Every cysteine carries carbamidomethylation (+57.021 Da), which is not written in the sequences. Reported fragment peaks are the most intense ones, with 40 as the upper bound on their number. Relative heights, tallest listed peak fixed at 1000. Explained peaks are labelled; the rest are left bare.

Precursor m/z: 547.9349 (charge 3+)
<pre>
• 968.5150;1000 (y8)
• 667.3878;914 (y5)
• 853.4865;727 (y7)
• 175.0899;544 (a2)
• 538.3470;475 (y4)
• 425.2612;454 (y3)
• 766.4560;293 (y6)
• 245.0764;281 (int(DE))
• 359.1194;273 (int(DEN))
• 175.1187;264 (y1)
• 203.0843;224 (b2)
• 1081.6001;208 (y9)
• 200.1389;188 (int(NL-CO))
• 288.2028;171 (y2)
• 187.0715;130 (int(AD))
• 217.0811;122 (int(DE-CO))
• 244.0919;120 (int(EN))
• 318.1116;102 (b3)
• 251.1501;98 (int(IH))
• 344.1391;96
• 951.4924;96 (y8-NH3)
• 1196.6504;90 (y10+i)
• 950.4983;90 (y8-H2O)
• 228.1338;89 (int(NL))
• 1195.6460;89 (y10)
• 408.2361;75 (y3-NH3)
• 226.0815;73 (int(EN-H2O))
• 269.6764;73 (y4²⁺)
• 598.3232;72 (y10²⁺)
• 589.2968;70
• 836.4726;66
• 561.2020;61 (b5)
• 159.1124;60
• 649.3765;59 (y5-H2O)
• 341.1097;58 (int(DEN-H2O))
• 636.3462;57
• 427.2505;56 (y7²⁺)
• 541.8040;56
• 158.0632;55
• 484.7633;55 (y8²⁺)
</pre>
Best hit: MADENLDSVEIHLR
Confidence: 99%
Molecular formula: C68H112N20O25S
Theoretical neutral mass: 1640.7828 Da
Error: +0.0 ppm
Source protein: HAMP domain-containing protein (B9G79_04280, A0A1Z3N5S8)
Taxon: Bdellovibrio bacteriovorus
Order not shown by the fragments: M1-A2

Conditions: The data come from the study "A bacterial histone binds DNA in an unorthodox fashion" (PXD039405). Conditions of this sample: organism: Bdellovibrio bacteriovorus; material: cells; extract: whole cell extract; method: Q Exactive, HCD, 120 min gradient. Peptides were produced with trypsin as the protease. Peptide fragmentation: HCD.